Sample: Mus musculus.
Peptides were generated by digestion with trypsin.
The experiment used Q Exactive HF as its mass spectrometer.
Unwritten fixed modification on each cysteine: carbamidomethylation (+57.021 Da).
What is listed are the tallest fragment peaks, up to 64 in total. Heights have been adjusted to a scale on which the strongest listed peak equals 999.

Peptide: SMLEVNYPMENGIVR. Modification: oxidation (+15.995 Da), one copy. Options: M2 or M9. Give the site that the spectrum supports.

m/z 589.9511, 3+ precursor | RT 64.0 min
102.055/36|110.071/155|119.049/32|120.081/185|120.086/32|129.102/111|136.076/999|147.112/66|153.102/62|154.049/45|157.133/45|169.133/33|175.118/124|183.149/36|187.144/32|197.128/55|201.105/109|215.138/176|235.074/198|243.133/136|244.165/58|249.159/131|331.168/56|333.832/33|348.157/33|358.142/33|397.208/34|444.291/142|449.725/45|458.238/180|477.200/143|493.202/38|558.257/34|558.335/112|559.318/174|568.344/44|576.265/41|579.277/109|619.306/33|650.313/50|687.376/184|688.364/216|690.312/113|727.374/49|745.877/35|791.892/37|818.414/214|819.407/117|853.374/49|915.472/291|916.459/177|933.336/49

Ion evidence (b2 at 235.074, y7 at 818.414 and y8 at 915.472) fits M2, not M9. The modification is on M2: SM(ox)LEVNYPMENGIVR.

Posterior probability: 99%
Assignments: 102.055 = Imm-E | 136.076 = Imm-Y | 175.118 = y1 | 215.138 = int LE-CO | 235.074 = b2 | 243.133 = int LE | 348.157 = b3 | 358.142 = int PME | 444.291 = y4 | 449.725 = y8-NH3^2+ | 458.238 = y8^2+ | 477.200 = b4 | 558.257 = b5-H2O | 558.335 = y5 | 576.265 = b5 | 687.376 = y6 | 690.312 = b6 | 818.414 = y7 | 853.374 = b7 | 915.472 = y8